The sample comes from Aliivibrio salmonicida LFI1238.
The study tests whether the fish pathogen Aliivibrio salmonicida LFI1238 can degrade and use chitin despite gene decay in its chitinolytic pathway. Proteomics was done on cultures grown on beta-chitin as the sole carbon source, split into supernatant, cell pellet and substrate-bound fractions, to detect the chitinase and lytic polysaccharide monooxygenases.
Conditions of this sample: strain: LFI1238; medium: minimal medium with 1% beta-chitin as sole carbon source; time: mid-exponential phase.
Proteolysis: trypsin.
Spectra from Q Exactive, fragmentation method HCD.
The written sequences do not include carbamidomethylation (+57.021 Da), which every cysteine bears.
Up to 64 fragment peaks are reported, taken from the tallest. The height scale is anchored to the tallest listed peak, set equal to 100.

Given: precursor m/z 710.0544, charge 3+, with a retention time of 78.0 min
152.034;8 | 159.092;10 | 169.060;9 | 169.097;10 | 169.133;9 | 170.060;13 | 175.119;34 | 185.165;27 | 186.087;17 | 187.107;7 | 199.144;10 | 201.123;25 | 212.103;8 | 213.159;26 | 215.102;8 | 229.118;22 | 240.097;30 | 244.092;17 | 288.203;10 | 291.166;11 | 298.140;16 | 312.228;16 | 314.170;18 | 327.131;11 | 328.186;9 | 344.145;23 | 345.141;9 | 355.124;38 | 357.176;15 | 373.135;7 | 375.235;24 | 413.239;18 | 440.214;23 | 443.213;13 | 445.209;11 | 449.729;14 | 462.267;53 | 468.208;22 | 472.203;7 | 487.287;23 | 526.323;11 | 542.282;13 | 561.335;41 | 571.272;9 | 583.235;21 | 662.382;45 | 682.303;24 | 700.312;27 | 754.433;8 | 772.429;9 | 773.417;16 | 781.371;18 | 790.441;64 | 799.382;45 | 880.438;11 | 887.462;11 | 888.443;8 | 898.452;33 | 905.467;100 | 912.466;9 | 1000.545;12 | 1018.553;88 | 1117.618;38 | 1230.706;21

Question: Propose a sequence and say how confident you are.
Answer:
- EQDIDVVVLVIDQTVSSLR - 0.99

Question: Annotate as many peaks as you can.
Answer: 175.119 y(1)+ | 288.203 y(2)+ | 375.235 y(3)+ | 462.267 y(4)+ | 561.335 y(5)+ | 662.382 y(6)+ | 790.441 y(7)+ | 905.467 y(8)+ | 1018.553 y(9)+ | 1117.618 y(10)+ | 1230.706 y(11)+ | 373.135 b(3)+ | 700.312 b(6)+ | 799.382 b(7)+ | 898.452 b(8)+ | 772.429 y(7)-H2O+ | 773.417 y(7)-NH3+ | 887.462 y(8)-H2O+ | 888.443 y(8)-NH3+ | 1000.545 y(9)-H2O+ | 240.097 b(2)-H2O+ | 355.124 b(3)-H2O+ | 468.208 b(4)-H2O+ | 583.235 b(5)-H2O+ | 682.303 b(6)-H2O+ | 781.371 b(7)-H2O+ | 880.438 b(8)-H2O+ | 345.141 a(3)+ | 169.097 internal-VS-H2O | 185.165 internal-VL-CO | 187.107 internal-VS | 199.144 internal-VV | 201.123 internal-TV | 213.159 internal-VL | 215.102 internal-DV | 229.118 internal-DI | 244.092 internal-QD | 312.228 internal-VVL | 314.170 internal-DVV | 328.186 internal-IDV | 344.145 internal-DID | 357.176 internal-QDI | 413.239 internal-DVVV | 443.213 internal-DIDV | 472.203 internal-QDID

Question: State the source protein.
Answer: Type II secretion system protein Z (tadZ, B6EQZ5), residues 284 to 302.

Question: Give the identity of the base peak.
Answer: What appears at m/z 905.467 is y(8)+, namely the last 8 residues (DQTVSSLR), charge 1+.

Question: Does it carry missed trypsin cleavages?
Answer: There are none.

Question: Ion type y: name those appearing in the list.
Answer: y1, y2, y3, y4, y5, y6, y7, y8, y9, y10 and y11.